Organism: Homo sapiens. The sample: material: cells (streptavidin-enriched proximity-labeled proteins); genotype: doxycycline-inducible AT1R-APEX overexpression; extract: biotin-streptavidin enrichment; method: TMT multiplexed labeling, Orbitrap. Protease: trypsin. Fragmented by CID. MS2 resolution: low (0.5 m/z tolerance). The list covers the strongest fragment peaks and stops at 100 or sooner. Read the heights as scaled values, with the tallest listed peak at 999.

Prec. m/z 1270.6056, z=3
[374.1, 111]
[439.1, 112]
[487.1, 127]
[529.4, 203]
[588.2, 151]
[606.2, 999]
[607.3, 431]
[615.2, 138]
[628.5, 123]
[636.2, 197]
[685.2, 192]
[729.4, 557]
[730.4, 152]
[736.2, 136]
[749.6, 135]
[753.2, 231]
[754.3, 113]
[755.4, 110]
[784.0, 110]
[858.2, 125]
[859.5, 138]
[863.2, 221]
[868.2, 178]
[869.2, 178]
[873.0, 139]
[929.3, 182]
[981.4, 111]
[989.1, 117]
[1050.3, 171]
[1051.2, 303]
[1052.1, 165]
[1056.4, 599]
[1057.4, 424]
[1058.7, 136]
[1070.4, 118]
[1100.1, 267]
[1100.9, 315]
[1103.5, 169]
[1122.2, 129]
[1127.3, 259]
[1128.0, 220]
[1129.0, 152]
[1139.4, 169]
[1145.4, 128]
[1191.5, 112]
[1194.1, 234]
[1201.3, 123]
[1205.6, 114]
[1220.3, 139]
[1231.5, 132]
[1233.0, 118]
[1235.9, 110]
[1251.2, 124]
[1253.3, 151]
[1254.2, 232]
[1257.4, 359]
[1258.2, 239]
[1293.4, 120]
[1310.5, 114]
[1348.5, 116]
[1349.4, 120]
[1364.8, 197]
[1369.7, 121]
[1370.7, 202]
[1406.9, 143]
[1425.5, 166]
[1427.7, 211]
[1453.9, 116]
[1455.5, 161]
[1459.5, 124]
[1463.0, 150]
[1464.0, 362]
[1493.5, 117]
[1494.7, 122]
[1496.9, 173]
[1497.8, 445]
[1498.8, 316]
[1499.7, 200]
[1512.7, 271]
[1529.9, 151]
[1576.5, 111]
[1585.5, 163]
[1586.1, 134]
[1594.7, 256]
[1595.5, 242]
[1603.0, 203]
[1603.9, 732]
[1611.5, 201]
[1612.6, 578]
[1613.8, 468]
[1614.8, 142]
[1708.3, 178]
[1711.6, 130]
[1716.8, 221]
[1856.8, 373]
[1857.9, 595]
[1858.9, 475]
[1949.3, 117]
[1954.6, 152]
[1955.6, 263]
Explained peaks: y5 = 606.2, y6 +F = 753.2, y7 +D = 868.2, y8 +I = 981.4, y10 +GT = 1139.4, y12 +GN = 1310.5, y13 +D = 1425.5, y15 +DA = 1611.5, b3 +[TMT6plex]-SLG = 487.1, b4 +Q = 615.2, b5 +N = 729.4, b8 +PTE = 1056.4, b11 +AEL = 1369.7, b12 +Q = 1497.8, b13 +D = 1612.6, b15 +MI = 1856.8, b17^2 +NE = 1050.3, b18^2 +V = 1100.1, b24^2 = 1364.8, b28^2 = 1603.0, y5-H2O = 588.2, y12-NH3 = 1293.4, b13-H2O or y15-NH3 = 1594.7, y5 13C = 607.3, b5 13C = 730.4, y6 13C = 754.3, b8 13C = 1057.4, b12 13C = 1498.8, b13 13C = 1613.8
Putative peptide: [TMT6plex]-SLGQNPTEAELQDMINEVDADGNGTIDFPEFLT, probability 99%
Modifications: a TMT 6/10/11-plex tag on the N-terminus | Elemental formula: C161[13C]4H254N39[15N]O61S | Error: +3.2 ppm | Bond coverage: 18 of 32 | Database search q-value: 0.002 | Organism: Homo sapiens | Measured neutral mass: 3808.795 Da | Peptide ends: one end was not made by the enzyme | Order not shown by the fragments: S1-G3, P6-E8, A9-L11, M14-I15, N16-E17, D19-A20, G22-N23, P29-T33